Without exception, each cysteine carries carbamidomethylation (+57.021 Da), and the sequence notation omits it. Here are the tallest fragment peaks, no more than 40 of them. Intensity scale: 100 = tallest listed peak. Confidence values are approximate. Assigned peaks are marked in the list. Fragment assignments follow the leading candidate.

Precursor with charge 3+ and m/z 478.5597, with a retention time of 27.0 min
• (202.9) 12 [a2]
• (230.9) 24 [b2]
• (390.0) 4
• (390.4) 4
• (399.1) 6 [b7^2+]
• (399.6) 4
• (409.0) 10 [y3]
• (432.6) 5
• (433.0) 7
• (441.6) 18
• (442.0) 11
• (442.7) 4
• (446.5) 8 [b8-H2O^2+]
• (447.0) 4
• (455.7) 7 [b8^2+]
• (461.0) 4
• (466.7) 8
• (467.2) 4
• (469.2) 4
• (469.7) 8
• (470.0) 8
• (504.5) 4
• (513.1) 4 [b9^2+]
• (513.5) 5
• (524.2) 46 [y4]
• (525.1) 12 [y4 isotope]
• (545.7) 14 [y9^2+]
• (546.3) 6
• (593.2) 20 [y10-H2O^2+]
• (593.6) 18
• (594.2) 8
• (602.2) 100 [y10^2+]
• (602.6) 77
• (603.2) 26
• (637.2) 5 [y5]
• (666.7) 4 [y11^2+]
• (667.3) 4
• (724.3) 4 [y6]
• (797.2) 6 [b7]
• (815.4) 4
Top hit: TEIDHNSIDYAR
Confidence in the match: confident
Calculated monoisotopic mass: 1432.6583 Da
Matched intensity: 53%
Bonds covered: 7 of 11
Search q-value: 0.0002
Measured neutral mass: 1432.657 Da
Residues the ladder does not order: D4-N6, Y10-R12

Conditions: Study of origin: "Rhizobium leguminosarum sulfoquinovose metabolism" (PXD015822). Species sampled: Rhizobium cf. leguminosarum. The sample: material: whole cell lysate; treatment: sulfoquinovose. Enzyme used for proteolysis: trypsin. The measurements used LTQ Orbitrap Elite as the mass spectrometer and CID for fragmentation. MS2 resolution: low (0.5 m/z tolerance).